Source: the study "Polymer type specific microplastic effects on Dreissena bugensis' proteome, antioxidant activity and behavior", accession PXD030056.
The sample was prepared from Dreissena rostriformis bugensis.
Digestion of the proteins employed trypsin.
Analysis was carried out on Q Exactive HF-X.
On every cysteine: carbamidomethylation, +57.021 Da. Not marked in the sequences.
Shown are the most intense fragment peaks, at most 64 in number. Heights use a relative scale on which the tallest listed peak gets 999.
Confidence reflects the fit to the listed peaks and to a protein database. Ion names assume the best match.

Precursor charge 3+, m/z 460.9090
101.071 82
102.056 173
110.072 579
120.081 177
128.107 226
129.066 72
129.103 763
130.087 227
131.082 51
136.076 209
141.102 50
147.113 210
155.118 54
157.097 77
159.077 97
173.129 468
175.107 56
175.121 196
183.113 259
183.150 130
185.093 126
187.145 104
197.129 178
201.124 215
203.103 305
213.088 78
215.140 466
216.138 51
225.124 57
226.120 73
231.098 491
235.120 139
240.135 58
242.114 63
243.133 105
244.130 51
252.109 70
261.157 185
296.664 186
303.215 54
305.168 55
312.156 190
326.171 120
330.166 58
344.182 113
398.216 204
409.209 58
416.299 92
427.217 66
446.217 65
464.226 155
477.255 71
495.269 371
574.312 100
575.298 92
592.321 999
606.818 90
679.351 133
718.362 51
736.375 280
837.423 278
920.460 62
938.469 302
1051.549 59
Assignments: 147.11 (y1 +K), 261.16 (y2 +N), 131.08 (y2²⁺), 398.22 (y3 +H), 495.27 (y4 +P), 592.32 (y5 +P), 296.66 (y5²⁺), 679.35 (y6 +S), 736.38 (y7 +G), 837.42 (y8 +T), 938.47 (y9 +T), 1051.55 (y10 +I), 201.12 (b2 +VT), 330.17 (b3 +E), 129.10 (y1-H2O), 130.09 (y1-NH3), 244.13 (y2-NH3), 477.26 (y4-H2O), 575.30 (y5-NH3), 718.36 (y7-H2O), 920.46 (y9-H2O), 183.11 (b2-H2O), 312.16 (b3-H2O), 173.13 (a2), 157.10 (internal SP-CO), 159.08 (internal TG), 175.11 (internal TT-CO), 185.09 (internal SP), 187.15 (internal IT-CO), 197.13 (internal IT-H2O), 203.10 (internal TT), 213.09 (internal TE-H2O), 215.14 (internal IT), 225.12 (internal EI-H2O), 231.10 (internal TE), 235.12 (internal PH), 242.11 (internal GSP), 243.13 (internal EI), 252.11 (internal HN), 326.17 (internal TEI-H2O), 344.18 (internal TEI), 446.22 (internal PPHN), 102.06 (imm E), 110.07 (imm H)
Best hit: VTEITTGSPPHNK (0.99)
Mods: none
Chemical formula: C59H97N17O21
Monoisotopic mass: 1379.7045 Da
Precursor mass error: +0.5 ppm
Share of listed intensity explained: 82%
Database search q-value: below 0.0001